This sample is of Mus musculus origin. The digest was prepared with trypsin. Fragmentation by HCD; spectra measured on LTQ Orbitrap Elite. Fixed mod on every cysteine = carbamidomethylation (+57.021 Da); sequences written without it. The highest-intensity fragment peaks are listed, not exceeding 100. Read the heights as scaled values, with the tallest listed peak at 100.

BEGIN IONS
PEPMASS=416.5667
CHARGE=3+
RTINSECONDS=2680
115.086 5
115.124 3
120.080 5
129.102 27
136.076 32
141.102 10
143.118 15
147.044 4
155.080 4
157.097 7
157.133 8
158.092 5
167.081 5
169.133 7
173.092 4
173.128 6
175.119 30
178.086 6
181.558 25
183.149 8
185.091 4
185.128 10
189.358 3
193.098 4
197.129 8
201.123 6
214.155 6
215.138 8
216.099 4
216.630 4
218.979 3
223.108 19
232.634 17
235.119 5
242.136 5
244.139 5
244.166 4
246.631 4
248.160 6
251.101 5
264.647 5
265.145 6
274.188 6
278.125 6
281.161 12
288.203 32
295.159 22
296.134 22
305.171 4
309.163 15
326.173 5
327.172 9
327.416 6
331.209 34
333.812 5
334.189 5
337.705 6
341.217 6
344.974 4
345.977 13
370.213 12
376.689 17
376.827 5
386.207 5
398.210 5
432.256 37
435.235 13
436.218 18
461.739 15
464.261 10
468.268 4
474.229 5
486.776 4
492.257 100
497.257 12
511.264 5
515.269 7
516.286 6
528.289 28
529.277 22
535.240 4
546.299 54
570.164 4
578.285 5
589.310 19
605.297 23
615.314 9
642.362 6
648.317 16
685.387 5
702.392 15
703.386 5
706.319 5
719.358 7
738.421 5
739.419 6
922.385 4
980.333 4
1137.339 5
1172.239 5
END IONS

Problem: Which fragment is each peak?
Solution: {"y1": 175.119, "y2": 274.188, "y3": 331.209, "y4": 432.256, "y4++": 216.630, "y5": 546.299, "b3": 296.134, "b5": 492.257, "b5++": 246.631, "b6": 589.310, "b6++": 295.159, "b7": 702.392, "y1-NH3": 158.092, "y5-H2O": 528.289, "y5-NH3": 529.277, "y5-H2O++": 264.647, "y6-NH3": 642.362, "y7-H2O": 738.421, "y9-NH3++": 468.268, "b3-H2O": 278.125, "a5": 464.261, "internal GV-CO": 129.102, "internal GV": 157.097, "internal PV-CO": 169.133, "internal PV": 197.129, "internal NT": 216.099, "internal HP": 235.119, "internal HPV": 334.189}

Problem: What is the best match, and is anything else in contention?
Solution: SAHPVPLNTGVR 99%